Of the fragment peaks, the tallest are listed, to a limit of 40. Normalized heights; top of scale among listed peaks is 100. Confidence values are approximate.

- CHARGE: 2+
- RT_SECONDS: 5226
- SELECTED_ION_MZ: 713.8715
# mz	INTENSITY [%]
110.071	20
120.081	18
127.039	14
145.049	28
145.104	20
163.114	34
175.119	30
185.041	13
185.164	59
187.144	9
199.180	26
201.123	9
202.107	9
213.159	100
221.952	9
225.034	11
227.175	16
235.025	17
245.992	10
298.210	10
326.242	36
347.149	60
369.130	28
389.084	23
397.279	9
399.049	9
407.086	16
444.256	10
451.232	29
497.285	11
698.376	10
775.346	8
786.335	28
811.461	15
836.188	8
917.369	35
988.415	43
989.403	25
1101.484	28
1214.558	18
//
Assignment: LVLIAMGYDFER
Reliability: almost certain
PTMs: none
Calculated monoisotopic mass: 1425.7326 Da
Precursor error: -2.9 ppm
Explained intensity: 53%
Bond coverage: 7 of 11
From protein: Metal-dependent carboxypeptidase (NITMOv2_0918, A0A0K2G9S9)
Residues: 224-235
Measured neutral mass: 1425.728 Da
Order not shown by the fragments: L1-V2, G7-D9, F10-E11
Assignments: 175.12 y1, 451.23 y3, 786.34 y6, 917.37 y7, 988.42 y8, 1101.48 y9, 1214.56 y10, 213.16 b2, 326.24 b3, 185.16 a2, 199.18 internal-LI-CO, 227.18 internal-LI, 298.21 internal-LIA, 397.28 internal-VLIA, 120.08 immonium F

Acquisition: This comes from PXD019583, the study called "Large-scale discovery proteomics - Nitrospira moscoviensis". This one is from Nitrospira moscoviensis. Sample details: run type: fraction series; strain: M-1; genome: NZ_CP011801.1; material: cells; medium: NOB mineral salts medium with nitrite; setting: membrane bioreactor, steady state; extract: soluble protein fraction, high pH reversed-phase fractionated; fraction: high pH fraction 8. The enzyme used for digestion was trypsin. Acquired on Q Exactive.